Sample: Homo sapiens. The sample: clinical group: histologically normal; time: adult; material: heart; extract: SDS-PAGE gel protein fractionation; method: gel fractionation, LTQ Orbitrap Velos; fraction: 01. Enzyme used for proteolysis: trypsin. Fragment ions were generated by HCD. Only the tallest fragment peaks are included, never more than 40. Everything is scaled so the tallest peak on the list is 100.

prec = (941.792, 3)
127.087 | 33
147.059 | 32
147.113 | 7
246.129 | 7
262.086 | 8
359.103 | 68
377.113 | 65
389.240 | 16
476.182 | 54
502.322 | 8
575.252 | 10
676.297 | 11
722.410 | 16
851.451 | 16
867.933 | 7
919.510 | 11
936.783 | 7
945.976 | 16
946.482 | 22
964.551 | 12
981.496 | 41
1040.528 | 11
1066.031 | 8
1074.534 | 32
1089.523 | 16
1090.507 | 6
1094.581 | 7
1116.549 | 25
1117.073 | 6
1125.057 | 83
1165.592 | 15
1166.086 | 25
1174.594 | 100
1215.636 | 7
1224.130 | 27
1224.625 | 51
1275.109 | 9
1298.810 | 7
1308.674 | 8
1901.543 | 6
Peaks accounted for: {"y1": 147.113, "b3-H2O": 359.103, "b3": 377.113, "y3": 389.240, "b4": 476.182, "y4": 502.322, "b5": 575.252, "b6": 676.297, "y6": 722.410, "y7": 851.451, "y16^2": 867.933, "y17^2": 945.976, "y17^2 M+1": 946.482, "y18^2": 981.496, "y19-NH3^2": 1066.031, "y19^2": 1074.534, "b9": 1089.523, "y20-NH3^2": 1116.549, "y20^2": 1125.057, "y21-H2O^2": 1165.592, "y21-NH3^2": 1166.086, "y21^2": 1174.594, "y22^2": 1224.130, "y22^2 M+1": 1224.625, "y12": 1308.674}
Plausible peptides:
1) (carb)-DSMVVTWARPVDDGGTEIEGYILEK (99%)
Molecular formula: C123H191N31O43S; Calculated mass: 2822.3433 Da; Share of listed intensity explained: 82%; Protein: Titin (TTN, Q8WZ42); Position in protein: 25843-25867; Organism: Homo sapiens; Observed mass: 2822.354 Da; Residues the ladder does not order: D1-M3, P10-D13, G14-I18, G20-Y21, L23-E24